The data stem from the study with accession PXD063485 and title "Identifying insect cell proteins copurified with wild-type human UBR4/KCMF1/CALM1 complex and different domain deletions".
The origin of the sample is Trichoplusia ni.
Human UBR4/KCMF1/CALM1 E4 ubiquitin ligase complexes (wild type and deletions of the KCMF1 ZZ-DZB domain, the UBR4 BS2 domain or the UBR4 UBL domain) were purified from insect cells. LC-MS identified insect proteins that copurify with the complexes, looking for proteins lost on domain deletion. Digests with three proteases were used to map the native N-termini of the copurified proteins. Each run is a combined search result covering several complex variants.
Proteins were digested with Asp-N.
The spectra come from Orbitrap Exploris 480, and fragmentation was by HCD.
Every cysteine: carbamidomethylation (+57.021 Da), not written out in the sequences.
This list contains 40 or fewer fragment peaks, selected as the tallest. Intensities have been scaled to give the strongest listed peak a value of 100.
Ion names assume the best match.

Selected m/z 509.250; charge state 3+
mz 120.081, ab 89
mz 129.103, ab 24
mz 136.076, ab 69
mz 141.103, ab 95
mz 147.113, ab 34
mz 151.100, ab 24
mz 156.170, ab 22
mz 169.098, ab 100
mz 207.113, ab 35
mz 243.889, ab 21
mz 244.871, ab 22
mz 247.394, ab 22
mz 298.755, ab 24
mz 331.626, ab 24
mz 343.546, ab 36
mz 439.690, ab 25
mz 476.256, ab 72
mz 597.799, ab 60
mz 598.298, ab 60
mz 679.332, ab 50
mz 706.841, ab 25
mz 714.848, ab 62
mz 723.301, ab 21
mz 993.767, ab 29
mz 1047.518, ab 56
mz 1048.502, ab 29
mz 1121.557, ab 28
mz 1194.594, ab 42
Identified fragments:
m/z 147.113: y1 +K
m/z 1047.518: y9
m/z 1194.594: y10 +F
m/z 597.799: y10^2
m/z 679.332: y11^2 +Y
m/z 714.848: y12^2 +A
m/z 169.098: b2 +PA
m/z 129.103: y1-H2O
m/z 151.100: y3-H2O^2
m/z 141.103: a2
m/z 120.081: imm F
m/z 136.076: imm Y
m/z 598.298: y10^2 iso1
Peptide call: PAYFNDSQRQATK [highly likely]
Mods: none | Explained intensity: 64% | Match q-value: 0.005 | Neutral mass: 1524.728 Da | Cleavage: one end was not made by the enzyme